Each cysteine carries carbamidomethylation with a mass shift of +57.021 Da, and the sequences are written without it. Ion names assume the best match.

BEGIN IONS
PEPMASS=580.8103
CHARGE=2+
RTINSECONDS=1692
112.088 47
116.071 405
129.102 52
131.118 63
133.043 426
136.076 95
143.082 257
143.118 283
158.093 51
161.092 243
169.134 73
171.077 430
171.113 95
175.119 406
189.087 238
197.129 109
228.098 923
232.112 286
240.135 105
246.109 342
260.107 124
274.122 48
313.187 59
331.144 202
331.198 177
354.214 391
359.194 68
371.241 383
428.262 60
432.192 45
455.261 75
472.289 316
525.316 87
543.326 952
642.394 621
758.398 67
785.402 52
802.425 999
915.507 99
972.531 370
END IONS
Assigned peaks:
m/z 802.43: y7
m/z 543.33: y5
m/z 228.10: b3-H2O
m/z 642.39: y6
m/z 171.08: b2-H2O
m/z 133.04: imm. C(cam)
m/z 175.12: y1
m/z 354.21: y3-NH3
m/z 371.24: y3
m/z 972.53: y9
m/z 246.11: b3
m/z 472.29: y4
m/z 232.11: internal CV-CO
m/z 143.12: internal GL-CO
m/z 161.09: a2
m/z 189.09: b2
m/z 331.14: internal GLC
m/z 331.20: a4
m/z 260.11: internal CV
m/z 197.13: internal PV
m/z 915.51: y8
m/z 171.11: internal GL
m/z 525.32: y5-H2O
m/z 455.26: y4-NH3
m/z 169.13: internal PV-CO
m/z 359.19: b4
m/z 313.19: y6-NH3(2+)
m/z 785.40: y7-NH3
m/z 158.09: y1-NH3
m/z 274.12: internal LC
m/z 112.09: imm. R-NH3
m/z 432.19: internal TGLC
Best candidate: STGLCVATPVR (confidence 0.99)
Monoisotopic mass: 1159.6019 Da | Error: +3.5 ppm | Share of listed intensity explained: 89% | Protein match: C4a anaphylatoxin (LOC100059239, A0A9L0R7H5) | Species: Equus caballus | Measured neutral mass: 1159.606 Da

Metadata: This sample is of Equus caballus origin. The digestion used trypsin. Mass spectrometer: Q Exactive.